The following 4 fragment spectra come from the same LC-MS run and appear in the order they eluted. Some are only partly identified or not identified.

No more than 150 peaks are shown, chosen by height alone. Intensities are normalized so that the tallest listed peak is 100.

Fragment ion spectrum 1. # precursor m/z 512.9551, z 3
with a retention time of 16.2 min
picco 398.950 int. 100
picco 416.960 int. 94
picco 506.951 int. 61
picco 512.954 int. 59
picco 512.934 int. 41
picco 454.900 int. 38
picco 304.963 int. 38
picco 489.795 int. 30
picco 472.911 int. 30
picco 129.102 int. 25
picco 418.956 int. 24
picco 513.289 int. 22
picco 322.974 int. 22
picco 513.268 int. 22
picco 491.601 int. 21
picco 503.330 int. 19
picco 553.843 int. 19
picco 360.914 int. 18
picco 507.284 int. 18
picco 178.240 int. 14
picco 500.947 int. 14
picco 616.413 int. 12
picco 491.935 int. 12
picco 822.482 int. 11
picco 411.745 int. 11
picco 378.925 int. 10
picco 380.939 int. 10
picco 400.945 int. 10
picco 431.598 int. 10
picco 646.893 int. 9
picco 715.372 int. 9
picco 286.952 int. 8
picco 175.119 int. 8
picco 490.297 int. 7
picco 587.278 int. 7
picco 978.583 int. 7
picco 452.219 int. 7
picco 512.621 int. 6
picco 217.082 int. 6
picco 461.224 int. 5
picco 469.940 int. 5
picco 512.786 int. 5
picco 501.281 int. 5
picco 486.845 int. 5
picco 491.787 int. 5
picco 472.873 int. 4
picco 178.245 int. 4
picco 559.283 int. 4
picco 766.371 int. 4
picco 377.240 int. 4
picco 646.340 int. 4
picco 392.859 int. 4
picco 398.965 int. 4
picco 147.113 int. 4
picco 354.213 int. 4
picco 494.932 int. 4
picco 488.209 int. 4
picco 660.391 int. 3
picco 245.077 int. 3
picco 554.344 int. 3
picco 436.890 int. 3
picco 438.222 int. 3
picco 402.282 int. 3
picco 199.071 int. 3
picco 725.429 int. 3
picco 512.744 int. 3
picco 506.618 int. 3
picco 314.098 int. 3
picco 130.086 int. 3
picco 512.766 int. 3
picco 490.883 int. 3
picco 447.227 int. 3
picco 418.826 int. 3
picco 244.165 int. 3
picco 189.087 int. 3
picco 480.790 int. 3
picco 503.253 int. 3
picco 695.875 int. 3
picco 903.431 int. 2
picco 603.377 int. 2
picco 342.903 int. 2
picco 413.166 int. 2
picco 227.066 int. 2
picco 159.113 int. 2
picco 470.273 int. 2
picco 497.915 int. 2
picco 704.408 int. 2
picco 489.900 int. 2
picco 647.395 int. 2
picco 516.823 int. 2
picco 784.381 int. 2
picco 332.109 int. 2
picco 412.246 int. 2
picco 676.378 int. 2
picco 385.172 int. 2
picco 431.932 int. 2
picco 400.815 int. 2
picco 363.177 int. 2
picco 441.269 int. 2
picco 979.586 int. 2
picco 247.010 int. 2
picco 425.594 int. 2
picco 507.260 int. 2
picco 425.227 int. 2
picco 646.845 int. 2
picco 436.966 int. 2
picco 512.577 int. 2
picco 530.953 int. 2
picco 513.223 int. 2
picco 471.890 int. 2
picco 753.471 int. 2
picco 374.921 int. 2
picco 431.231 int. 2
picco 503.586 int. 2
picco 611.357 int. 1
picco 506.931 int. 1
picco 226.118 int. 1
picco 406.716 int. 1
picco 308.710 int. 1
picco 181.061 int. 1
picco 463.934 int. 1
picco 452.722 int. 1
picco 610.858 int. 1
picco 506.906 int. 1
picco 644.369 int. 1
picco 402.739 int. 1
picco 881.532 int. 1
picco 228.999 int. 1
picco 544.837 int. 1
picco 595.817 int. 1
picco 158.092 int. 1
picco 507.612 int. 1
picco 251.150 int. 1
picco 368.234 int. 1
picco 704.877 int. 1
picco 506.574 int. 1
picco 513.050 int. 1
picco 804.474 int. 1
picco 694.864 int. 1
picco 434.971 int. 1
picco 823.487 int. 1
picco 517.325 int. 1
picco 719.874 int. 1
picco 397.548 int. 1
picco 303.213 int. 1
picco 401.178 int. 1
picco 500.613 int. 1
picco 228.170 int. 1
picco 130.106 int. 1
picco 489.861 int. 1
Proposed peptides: no peptide assigned

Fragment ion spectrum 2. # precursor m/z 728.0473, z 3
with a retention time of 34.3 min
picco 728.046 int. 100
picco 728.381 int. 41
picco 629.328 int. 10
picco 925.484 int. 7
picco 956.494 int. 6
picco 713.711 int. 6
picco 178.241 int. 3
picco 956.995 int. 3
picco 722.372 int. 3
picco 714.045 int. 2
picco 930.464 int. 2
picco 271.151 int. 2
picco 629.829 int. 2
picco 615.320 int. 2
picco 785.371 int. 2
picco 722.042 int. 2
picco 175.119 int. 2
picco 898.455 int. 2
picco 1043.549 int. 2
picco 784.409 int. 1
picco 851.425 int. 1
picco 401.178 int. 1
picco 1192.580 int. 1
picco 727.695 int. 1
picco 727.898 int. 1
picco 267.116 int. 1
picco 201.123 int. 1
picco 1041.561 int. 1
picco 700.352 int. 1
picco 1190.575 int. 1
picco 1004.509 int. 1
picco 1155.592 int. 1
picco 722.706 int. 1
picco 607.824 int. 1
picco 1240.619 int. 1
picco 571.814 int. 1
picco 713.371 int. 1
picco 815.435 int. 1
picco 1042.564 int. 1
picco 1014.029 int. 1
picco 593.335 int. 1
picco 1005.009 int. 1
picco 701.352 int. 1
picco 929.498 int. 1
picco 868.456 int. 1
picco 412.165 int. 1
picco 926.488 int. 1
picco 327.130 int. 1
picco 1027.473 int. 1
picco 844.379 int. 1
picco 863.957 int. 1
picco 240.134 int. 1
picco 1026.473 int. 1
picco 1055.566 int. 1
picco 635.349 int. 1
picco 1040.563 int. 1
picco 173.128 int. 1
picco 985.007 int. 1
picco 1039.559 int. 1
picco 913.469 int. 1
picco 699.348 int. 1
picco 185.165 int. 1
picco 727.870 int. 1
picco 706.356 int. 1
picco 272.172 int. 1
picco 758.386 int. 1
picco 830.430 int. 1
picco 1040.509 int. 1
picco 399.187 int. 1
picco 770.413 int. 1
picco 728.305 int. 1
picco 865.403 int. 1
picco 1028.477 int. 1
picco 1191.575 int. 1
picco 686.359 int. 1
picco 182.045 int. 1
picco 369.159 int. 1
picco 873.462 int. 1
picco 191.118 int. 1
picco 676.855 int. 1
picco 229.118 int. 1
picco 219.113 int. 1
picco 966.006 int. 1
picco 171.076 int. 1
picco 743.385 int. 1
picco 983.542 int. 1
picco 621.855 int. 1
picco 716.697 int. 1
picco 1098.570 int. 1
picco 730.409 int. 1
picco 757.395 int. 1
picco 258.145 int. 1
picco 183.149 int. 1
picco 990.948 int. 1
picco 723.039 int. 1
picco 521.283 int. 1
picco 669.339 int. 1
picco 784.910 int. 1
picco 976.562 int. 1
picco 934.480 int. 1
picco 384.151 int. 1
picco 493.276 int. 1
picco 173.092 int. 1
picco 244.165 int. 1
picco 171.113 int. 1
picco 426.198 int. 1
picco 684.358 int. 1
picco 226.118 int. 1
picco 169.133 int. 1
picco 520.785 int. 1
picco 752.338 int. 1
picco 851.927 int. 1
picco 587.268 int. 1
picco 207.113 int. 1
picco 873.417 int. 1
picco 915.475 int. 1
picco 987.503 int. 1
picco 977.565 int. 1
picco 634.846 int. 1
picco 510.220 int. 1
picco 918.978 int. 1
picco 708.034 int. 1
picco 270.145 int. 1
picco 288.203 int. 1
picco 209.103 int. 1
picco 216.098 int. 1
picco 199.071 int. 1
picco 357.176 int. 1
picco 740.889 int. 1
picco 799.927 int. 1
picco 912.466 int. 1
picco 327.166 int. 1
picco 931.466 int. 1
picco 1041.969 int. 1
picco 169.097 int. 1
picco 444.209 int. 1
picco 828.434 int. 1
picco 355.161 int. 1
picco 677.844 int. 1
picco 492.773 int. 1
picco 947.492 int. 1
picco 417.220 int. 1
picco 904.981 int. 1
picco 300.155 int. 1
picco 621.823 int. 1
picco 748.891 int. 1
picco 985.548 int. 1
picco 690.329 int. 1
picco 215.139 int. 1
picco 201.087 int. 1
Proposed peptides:
  (carb)-ARPIWYVGRDPAAAPATGNR, probability 0.70
  anything else, probability 0.30
Ions assigned:
mz,ion
169.097,PA internal
173.092,AT internal
175.119,y1
240.134,PAA internal
270.145,PAT internal
271.151,b2
327.166,PATG internal
355.161,DPAA internal
571.814,b9^2
615.320,y6
629.328,b10^2
629.829,b10^2 M+1
676.855,y14^2
686.359,y7
713.371,b12^2
722.042,prec-18^3
722.372,prec-17^3
722.706,prec-17^3 M+1
723.039,prec-17^3 M+2
728.046,prec^3
728.381,prec^3 M+1
748.891,b13^2
757.395,y8
758.386,y15^2
784.409,b14^2
784.910,b14^2 M+1
828.434,y9
830.430,b6
851.425,y16^2
851.927,y16^2 M+1
868.456,b16^2
912.466,b7-17
918.978,b17^2
925.484,y10
926.488,y10 M+1
929.498,b7
947.492,b18^2
956.494,y18^2
956.995,y18^2 M+1
1004.509,b19^2
1005.009,b19^2 M+1
1040.509,y11
1240.619,b10-17

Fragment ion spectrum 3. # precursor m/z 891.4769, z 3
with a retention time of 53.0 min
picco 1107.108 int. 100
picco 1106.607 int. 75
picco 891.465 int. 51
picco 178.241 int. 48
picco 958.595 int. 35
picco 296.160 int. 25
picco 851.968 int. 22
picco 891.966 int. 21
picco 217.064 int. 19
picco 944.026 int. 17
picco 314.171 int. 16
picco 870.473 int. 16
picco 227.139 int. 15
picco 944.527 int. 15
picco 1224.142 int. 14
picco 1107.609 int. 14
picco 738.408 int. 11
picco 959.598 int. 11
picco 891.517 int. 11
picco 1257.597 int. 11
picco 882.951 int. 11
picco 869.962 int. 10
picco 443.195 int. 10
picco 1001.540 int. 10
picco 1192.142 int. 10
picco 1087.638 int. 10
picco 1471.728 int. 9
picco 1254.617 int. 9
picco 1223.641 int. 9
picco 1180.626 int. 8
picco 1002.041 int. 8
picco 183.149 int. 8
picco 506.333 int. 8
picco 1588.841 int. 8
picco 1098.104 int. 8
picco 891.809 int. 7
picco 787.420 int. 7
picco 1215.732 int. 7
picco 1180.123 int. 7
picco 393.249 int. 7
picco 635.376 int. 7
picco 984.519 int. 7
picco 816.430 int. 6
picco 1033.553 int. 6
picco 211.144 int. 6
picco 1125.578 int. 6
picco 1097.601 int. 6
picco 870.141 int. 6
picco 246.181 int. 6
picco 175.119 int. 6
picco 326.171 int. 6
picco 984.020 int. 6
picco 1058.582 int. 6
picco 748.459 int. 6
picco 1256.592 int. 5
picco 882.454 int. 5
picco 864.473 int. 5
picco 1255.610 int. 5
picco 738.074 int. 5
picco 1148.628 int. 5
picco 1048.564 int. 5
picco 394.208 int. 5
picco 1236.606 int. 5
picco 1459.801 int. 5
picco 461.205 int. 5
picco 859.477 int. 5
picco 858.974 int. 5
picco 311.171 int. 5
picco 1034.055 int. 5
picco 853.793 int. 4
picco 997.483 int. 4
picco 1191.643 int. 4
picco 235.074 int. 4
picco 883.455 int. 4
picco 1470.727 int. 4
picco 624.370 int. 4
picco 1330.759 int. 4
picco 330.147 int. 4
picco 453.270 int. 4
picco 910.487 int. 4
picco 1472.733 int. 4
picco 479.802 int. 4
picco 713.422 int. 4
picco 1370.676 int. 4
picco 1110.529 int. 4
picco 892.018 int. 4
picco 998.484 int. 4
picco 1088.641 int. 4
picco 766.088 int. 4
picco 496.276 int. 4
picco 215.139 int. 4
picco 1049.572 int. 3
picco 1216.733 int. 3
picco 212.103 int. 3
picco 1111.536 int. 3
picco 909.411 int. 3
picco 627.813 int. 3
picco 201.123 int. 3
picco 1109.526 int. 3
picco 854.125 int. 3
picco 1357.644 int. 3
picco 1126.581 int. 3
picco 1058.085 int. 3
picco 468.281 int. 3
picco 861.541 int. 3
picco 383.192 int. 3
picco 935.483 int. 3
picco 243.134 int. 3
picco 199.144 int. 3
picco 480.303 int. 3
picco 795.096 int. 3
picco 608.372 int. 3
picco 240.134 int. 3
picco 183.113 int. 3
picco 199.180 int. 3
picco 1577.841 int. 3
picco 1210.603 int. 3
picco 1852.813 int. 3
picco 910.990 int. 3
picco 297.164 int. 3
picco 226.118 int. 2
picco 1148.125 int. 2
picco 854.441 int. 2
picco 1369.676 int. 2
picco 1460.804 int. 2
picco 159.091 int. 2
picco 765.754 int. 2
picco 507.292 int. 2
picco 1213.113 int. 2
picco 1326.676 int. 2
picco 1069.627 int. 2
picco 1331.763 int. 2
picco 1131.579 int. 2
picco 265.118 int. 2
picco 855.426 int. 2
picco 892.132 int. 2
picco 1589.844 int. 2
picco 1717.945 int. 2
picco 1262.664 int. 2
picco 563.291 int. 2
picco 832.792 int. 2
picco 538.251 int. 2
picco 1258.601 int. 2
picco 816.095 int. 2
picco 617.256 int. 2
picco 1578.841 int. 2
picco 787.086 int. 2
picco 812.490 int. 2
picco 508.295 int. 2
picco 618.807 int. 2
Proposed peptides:
  (carb)-ALSM(ox)PLNGLKEEDKEPLIELFVK, probability 0.60
  (carb)-ALSMP(ox)LNGLKEEDKEPLIELFVK, probability 0.20
  anything else, probability 0.20
Ions assigned, assuming the first:
mz,ion
246.181,y2
393.249,y3
479.802,y8^2
480.303,y8^2 M+1
506.333,y4
608.372,y10^2
635.376,y5
748.459,y6
858.974,y14^2
859.477,y14^2 M+1
861.541,y7
870.141,prec-64^3
870.473,prec-64^3 M+1
944.026,y16^2
944.527,y16^2 M+1
958.595,y8
959.598,y8 M+1
1069.627,y9-18
1087.638,y9
1088.641,y9 M+1
1097.601,y19-17^2
1098.104,y19-17^2 M+1
1131.579,b20-18^2
1215.732,y10
1216.733,y10 M+1
1330.759,y11
1331.763,y11 M+1
1459.801,y12
1460.804,y12 M+1
1588.841,y13
1589.844,y13 M+1

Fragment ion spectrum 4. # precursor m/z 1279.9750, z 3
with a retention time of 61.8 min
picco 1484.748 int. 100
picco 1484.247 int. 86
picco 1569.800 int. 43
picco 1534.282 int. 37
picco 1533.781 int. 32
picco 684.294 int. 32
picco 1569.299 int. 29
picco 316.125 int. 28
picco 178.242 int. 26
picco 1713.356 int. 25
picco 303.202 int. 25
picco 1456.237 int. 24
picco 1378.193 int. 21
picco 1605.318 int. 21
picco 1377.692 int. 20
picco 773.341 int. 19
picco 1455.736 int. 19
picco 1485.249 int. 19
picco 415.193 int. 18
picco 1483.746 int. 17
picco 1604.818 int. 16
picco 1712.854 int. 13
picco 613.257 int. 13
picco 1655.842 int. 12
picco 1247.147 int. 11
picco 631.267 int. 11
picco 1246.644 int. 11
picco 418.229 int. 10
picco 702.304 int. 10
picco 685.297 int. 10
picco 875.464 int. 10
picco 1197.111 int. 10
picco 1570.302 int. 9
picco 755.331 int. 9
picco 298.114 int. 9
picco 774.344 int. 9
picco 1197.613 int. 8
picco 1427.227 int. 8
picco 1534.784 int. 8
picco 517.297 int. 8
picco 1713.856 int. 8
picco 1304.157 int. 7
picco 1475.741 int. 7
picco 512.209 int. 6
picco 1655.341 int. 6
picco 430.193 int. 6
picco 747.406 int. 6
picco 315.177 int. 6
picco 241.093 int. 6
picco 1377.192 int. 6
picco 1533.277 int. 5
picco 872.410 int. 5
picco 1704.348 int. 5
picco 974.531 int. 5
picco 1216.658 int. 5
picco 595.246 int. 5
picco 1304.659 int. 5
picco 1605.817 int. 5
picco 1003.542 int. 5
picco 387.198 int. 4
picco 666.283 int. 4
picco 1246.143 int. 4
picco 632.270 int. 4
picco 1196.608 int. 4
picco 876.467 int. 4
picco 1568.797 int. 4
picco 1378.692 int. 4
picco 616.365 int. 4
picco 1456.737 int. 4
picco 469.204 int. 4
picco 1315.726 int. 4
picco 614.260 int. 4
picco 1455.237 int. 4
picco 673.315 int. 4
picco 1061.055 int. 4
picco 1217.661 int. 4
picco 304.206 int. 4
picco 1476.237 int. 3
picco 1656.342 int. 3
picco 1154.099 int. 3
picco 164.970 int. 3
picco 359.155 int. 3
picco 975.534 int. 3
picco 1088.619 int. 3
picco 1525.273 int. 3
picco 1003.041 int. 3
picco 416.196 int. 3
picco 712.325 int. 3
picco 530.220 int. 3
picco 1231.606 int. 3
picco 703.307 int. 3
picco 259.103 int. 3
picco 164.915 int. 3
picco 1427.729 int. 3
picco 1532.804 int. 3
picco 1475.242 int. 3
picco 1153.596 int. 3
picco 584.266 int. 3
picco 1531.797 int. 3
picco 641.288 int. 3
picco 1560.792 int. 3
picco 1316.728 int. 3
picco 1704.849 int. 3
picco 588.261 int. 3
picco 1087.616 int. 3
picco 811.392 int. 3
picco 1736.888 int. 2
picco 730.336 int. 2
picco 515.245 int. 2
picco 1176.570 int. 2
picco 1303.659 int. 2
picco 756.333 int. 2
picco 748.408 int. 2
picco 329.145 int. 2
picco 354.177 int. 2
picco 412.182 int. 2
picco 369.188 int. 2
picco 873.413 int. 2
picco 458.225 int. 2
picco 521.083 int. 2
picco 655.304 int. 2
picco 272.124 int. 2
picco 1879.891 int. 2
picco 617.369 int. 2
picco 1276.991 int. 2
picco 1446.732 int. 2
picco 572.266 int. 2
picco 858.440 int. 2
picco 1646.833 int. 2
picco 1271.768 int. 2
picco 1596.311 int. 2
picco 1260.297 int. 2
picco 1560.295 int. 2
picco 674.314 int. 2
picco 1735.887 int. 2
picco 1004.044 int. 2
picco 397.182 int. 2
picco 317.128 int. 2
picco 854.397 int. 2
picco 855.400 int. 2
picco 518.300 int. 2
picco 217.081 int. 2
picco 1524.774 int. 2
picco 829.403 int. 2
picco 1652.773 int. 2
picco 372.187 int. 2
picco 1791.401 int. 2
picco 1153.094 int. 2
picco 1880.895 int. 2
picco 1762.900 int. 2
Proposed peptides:
  (carb)-GTGGVDTAAVGGVFDVSNADRLGFSEVELVQMVVDGVK, probability 0.85
  anything else, probability 0.15
Modifications: carbamylation on the N-terminus; Cleavages seen: 27 of 37
Ions assigned:
mz,ion
217.081,DT internal
241.093,b3-18
259.103,b3
272.124,GVD internal
298.114,b4-18
303.202,y3
304.206,y3 M+1
316.125,b4
317.128,b4 M+1
329.145,GGVD internal
359.155,DTAA internal
372.187,VSNA internal
387.198,a5
397.182,b5-18
415.193,b5
416.196,b5 M+1
418.229,y4
512.209,b6-18
517.297,y5
518.300,y5 M+1
530.220,b6
613.257,b7-18
614.260,b7-18 M+1
616.365,y6
617.369,y6 M+1
631.267,b7
632.270,b7 M+1
684.294,b8-18
685.297,b8-18 M+1
702.304,b8
703.307,b8 M+1
747.406,y7
748.408,y7 M+1
755.331,b9-18
756.333,b9-18 M+1
773.341,b9
774.344,b9 M+1
854.397,b10-18
855.400,b10-18 M+1
858.440,y8-17
872.410,b10
873.413,b10 M+1
875.464,y8
876.467,y8 M+1
974.531,y9
975.534,y9 M+1
1003.041,y18^2
1003.542,y18^2 M+1
1004.044,y18^2 M+2
1087.616,y10
1088.619,y10 M+1
1153.094,y21^2
1153.596,y21^2 M+1
1154.099,y21^2 M+2
1196.608,y22^2
1197.111,y22^2 M+1
1197.613,y22^2 M+2
1216.658,y11
1217.661,y11 M+1
1246.143,y23^2
1246.644,y23^2 M+1
1247.147,y23^2 M+2
1303.659,y24^2
1304.157,y24^2 M+1
1304.659,y24^2 M+2
1315.726,y12
1316.728,y12 M+1
1377.192,y25^2
1446.732,y27-17^2
1455.237,y27^2
1475.242,y28-17^2
1475.741,y28-17^2 M+1
1476.237,y28-17^2 M+2
1483.746,y28^2
1524.774,y29-17^2
1525.273,y29-17^2 M+1
1531.797,y14
1532.804,y14 M+1
1533.277,y29^2
1560.295,y30-17^2
1560.792,y30-17^2 M+1
1568.797,y30^2
1735.887,y16
1736.888,y16 M+1

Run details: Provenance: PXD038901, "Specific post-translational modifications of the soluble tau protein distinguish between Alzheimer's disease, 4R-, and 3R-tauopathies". The sample derives from Homo sapiens. Sarkosyl fractionation of cortex; soluble tau immunoprecipitated (HJ8.7), insoluble pellet urea-solubilised; trypsin digestion; nanoLC C18, Orbitrap Fusion Lumos, DDA HCD for PTMs and SureQuant PRM with AQUA peptides for isoforms. The sample: material: post mortem brain cortex. The sample was digested using trypsin. Precursors were fragmented using HCD; instrument: Orbitrap Fusion Lumos.